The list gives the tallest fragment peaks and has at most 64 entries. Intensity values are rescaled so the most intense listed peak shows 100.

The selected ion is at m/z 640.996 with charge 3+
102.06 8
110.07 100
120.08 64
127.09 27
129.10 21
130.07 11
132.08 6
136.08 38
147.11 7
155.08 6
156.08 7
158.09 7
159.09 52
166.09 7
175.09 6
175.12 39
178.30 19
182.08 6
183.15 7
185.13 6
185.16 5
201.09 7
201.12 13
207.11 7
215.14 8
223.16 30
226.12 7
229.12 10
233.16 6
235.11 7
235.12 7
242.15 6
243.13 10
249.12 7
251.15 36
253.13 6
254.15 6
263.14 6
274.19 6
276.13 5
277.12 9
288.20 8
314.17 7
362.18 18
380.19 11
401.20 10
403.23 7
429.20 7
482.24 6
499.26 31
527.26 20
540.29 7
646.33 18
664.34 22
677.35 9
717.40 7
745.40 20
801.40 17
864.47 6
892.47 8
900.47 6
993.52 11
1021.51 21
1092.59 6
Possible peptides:
- RLNDFVFEVHNEFVR (99%)
PTMs: none | Chemical formula: C88H129N25O24 | Explained intensity: 51% | Precursor neutral mass: 1919.966 Da | Order taken from the database: R1-D4, N11-F13
Assigned peaks:
175.12,y1
274.19,y2
664.34,y5
801.40,y6
401.20,y6(2+)
900.47,y7
499.26,b4
646.33,b5
745.40,b6
892.47,b7
1021.51,b8
158.09,y1-NH3
127.09,b2-NH3(2+)
482.24,b4-NH3
717.40,a6
864.47,a7
993.52,a8
201.12,internal-EV-CO
229.12,internal-EV
249.12,internal-FE-CO
277.12,internal-FE
102.06,imm(E)
110.07,imm(H)
120.08,imm(F)

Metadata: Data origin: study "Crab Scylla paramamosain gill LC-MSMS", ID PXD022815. The sample is from Scylla paramamosain. The proteins underwent trypsin digestion. These are HCD spectra acquired on Orbitrap Fusion Lumos.